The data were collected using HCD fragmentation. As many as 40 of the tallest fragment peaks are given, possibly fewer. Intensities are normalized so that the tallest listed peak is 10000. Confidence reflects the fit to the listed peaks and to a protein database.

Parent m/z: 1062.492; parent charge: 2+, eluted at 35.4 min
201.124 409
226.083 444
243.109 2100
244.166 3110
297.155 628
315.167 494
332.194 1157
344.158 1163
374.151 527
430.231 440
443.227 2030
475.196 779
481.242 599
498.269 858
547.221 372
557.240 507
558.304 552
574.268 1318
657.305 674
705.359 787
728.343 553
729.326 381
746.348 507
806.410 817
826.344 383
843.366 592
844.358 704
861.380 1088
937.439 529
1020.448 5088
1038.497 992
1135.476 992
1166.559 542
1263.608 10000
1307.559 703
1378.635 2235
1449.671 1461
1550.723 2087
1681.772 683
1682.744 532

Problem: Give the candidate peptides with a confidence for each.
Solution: VTNQMTADPGATMTFQADPK
Certainty: high
Alternative assignments: none

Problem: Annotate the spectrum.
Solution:
mz,ion
201.124,b2
243.109,int(NQ)
244.166,y2
297.155,b3-H2O
315.167,b3
344.158,int(TNQ)
374.151,int(NQM)
430.231,y4
443.227,b4
475.196,int(TNQM)
557.240,b5-NH3
574.268,b5
657.305,b6-H2O
705.359,y6
728.343,b7-H2O
729.326,b7-NH3
746.348,b7
806.410,y7
843.366,b8-H2O
844.358,b8-NH3
861.380,b8
1038.497,y9
1166.559,y11
1263.608,y12
1378.635,y13
1449.671,y14
1550.723,y15
1681.772,y16

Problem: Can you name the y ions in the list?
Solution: y2, y4, y6, y7, y9, y11, y12, y13, y14, y15 and y16.

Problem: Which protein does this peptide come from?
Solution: Meiotic recombination protein DMC1/LIM15 homolog (DMC1, Q14565), residues 266 to 285.